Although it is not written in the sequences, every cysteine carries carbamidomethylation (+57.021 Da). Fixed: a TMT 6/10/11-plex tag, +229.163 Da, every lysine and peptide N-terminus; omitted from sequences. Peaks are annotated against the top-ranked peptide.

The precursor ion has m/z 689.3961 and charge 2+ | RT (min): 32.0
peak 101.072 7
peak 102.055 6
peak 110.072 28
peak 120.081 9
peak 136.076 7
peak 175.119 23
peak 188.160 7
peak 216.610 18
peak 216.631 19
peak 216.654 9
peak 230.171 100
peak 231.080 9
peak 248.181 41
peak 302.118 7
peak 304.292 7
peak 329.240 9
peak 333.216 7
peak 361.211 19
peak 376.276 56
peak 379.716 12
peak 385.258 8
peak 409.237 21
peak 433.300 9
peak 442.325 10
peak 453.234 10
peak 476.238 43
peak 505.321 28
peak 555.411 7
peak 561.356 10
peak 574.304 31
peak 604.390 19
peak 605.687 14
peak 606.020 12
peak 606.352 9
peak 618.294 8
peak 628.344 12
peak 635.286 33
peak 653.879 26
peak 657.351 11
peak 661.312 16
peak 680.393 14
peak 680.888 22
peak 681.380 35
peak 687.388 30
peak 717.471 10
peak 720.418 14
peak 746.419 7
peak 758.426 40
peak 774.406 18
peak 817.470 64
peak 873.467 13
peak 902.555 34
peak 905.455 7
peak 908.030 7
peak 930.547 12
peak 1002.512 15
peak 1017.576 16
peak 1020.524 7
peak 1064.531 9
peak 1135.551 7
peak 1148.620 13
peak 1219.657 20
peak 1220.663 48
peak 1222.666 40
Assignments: 101.072 is Imm-Q, 102.055 is Imm-E, 230.171 is intact tag, 333.216 is a1, 361.211 is b1, 376.276 is y1, 476.238 is b2, 505.321 is y2, 604.390 is y3, 661.312 is b4, 680.393 is precursor-H2O(2+), 680.888 is precursor-NH3(2+), 717.471 is y4, 774.406 is b5, 873.467 is b6, 902.555 is y6, 1002.512 is b7, 1017.576 is y7
First choice: MDGQLVEK
Confidence: confident
Mass error: +2.7 ppm | Intensity explained: 36% | Backbone bonds with an ion: 6 of 7
Further peaks fit a co-eluting peptide: AASDIAM[Oxidation]TELPPTHPIR (3+), giving 175.119 is y1, 385.258 is y3, 574.304 is b4, 687.388 is b5, 720.418 is y6, 758.426 is b6, 817.470 is y7, 905.455 is b7, 930.547 is y8, 1135.551 is b9

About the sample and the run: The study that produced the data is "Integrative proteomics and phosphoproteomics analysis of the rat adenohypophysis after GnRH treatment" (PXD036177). The analysed material came from Rattus norvegicus. Conditions of this sample: material: adenohypophysis; multiplexed conditions: negative control and GnRH (gonadorelin) treated. The digesting enzyme was trypsin. Note that the data were acquired on Q Exactive HF with HCD fragmentation.